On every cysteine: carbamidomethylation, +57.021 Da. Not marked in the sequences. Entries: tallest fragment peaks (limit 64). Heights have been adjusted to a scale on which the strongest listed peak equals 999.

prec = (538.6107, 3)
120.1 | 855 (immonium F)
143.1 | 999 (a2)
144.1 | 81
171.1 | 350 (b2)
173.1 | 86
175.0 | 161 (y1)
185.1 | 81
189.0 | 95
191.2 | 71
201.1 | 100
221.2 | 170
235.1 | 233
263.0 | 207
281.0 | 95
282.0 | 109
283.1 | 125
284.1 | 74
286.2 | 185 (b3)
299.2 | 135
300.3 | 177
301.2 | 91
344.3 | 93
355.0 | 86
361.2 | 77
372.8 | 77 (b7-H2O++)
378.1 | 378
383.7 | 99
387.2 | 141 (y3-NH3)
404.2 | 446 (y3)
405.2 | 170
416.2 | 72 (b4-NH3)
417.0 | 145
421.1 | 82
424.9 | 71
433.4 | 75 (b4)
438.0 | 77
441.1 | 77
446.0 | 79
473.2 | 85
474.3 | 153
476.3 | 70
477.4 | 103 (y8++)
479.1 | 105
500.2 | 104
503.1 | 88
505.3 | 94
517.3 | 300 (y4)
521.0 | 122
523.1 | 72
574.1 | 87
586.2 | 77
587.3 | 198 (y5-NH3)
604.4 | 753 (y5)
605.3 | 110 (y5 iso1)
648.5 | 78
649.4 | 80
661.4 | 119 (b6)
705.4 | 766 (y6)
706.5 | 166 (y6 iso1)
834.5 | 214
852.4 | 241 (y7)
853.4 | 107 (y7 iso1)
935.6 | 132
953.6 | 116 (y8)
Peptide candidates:
1) GLDFDLTFTSLQTR [0.99]
Mods: none
Elemental formula: C72H112N18O24
Calculated mass: 1612.8097 Da
Explained intensity: 56%
From protein: 2,3-bisphosphoglycerate-dependent phosphoglycerate mutase (gpmA, A0A147IM76)
Observed mass: 1612.810 Da

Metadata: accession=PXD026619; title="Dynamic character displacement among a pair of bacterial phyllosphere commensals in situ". Species listed for the study: Rhizobium sp. Leaf68 and Sphingomonas sp. Leaf257. Two leaf commensal bacteria, Sphingomonas Leaf257 and Rhizobium Leaf68, were recovered from Arabidopsis phyllosphere after mono- or co-colonization and their proteomes compared. Growth on agar served as a reference to in planta conditions. The aim was to test whether co-occurrence shifts proteome allocation. Digest: trypsin. Fragmentation: HCD; instrument: Orbitrap Fusion. The fragment scans are low resolution (about ±0.5 m/z).